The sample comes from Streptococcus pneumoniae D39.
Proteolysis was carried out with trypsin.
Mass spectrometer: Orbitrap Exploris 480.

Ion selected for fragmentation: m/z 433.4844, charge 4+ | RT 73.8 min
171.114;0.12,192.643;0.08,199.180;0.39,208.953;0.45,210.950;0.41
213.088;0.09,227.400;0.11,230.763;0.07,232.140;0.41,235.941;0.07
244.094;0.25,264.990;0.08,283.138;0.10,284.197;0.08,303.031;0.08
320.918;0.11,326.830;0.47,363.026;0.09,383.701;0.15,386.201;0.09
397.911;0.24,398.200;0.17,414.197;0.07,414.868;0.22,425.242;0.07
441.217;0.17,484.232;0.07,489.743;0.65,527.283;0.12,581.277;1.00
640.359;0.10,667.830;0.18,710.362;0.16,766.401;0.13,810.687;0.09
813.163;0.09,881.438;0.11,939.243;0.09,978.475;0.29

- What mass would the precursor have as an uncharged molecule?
  1729.908 Da, obtained as 4 × (m/z − 1.00728).

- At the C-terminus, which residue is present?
  Arginine [R].

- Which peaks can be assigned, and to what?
  y2 = 232.14, y4 = 484.23, y5 = 581.28, y7 = 766.40, y7++ = 383.70, y8 = 881.44, y8++ = 441.22, y9 = 978.48, y9++ = 489.74, y9+++ = 326.83, y13++ = 667.83, b3 = 284.20, b7 = 640.36, a2 = 199.18, IG internal = 171.11, PD internal = 213.09, GGE internal = 244.09

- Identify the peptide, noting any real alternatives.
    LIGIGGELPDGKPHDGR	secure, 99%

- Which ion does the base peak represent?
  mz=581.277; ion=y5; description=the last 5 residues (PHDGR), charge 1+

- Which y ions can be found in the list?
  y2, y4, y5, y7, y8, y9 and y13.

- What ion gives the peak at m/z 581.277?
  The peak at m/z 581.277 is the ion y5, which here means the last 5 residues (PHDGR), charge 1+.